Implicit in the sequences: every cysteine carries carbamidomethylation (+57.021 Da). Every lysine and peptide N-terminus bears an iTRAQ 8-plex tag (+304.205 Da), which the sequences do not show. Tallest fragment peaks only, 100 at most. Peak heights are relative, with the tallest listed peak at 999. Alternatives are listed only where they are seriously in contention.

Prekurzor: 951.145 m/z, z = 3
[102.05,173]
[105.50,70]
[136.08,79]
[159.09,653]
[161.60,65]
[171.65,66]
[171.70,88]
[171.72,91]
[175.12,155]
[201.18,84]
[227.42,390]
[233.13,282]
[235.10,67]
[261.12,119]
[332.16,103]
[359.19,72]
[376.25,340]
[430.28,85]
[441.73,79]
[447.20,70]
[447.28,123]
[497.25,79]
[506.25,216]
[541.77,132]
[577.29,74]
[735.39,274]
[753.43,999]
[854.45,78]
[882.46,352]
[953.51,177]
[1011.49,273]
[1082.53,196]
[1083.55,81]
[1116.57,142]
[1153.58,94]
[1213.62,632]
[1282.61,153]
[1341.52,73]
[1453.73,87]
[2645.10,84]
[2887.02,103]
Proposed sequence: AAGSSGFEAAEIGWPYAEPPEALAR - confident
Monoisotopic mass: 2850.4131 Da; Bond coverage: 15 of 24; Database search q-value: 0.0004
Ions assigned:
  102.05 imm E
  136.08 imm Y
  159.09 imm W
  175.12 y(1)
  233.13 int. PY-CO
  261.12 int. PY
  332.16 int. PYA
  376.25 b(1)
  430.28 y(4)
  441.73 y(8) 2+
  447.20 int. WPY
  447.28 b(2)
  735.39 b(6)
  753.43 y(7)
  882.46 b(7)
  953.51 y(9)
  1011.49 b(8)
  1082.53 b(9)
  1116.57 y(10)
  1153.58 b(10)
  1213.62 y(11)
  1282.61 b(11)

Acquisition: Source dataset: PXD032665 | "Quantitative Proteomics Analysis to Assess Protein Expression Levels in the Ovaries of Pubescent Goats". Sampled organism(s): Capra hircus. Proteolysis was carried out with trypsin. Spectrometer: Q Exactive HF.